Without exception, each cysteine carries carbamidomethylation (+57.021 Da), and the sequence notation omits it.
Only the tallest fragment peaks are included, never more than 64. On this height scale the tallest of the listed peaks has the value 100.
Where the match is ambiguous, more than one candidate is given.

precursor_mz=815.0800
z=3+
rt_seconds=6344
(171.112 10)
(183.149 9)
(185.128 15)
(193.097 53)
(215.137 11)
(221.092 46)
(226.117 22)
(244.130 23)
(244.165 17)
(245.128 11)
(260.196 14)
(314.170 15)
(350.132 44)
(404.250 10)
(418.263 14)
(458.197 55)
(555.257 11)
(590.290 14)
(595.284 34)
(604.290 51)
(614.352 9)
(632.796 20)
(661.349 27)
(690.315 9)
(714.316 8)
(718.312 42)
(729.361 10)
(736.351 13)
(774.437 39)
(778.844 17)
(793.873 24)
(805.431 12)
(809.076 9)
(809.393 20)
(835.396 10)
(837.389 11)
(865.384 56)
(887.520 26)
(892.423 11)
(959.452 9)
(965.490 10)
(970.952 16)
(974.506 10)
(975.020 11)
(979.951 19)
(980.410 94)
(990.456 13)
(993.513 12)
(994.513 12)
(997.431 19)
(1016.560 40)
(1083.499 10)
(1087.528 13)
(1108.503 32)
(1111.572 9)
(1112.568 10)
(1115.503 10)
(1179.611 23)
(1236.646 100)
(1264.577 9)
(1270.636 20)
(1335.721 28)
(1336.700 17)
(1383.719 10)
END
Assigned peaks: 260.196 y2+, 418.263 y4+, 661.349 y6+, 774.437 y7+, 887.520 y8+, 1016.560 y9+, 1179.611 y10+, 1236.646 y11+, 1335.721 y12+, 993.513 y17++, 458.197 b4+, 555.257 b5+, 718.312 b6+, 865.384 b7+, 980.410 b8+, 1108.503 b9+, 604.290 b10++, 1264.577 b11+, 632.796 b11++, 778.844 b13++, 835.396 b14++, 221.092 b4-NH3++, 595.284 b10-H2O++, 1083.499 b19-H2O++, 690.315 a6+, 837.389 a7+, 809.076 p-H2O+++, 809.393 p-NH3+++, 185.128 internal-AL, 244.130 internal-DK, 350.132 internal-GYE
Proposed sequence: ADRDPYFDKVGYEILNESALK
P(correct): 0.99
Runners-up: none
Modifications: none | Monoisotopic mass: 2442.2067 Da | Mass error: +4.7 ppm | Matched intensity: 67% | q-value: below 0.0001 | Protein match: Glycosyltransferase (BATR1942_14760, A0ABM5M178) | Protein positions: 11-31 | Neutral mass: 2442.218 Da | Stretches of unproven order: A1-D4, N16-E17, S18-A19, L20-K21

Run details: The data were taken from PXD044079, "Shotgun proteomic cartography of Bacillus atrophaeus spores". The sample is from Bacillus atrophaeus ATCC 9372. Sample details: strain: ATCC 9372; material: spores; extract: SDS-PAGE single band, trypsin digest. The enzyme used for digestion was trypsin. Data acquired on Q Exactive HF.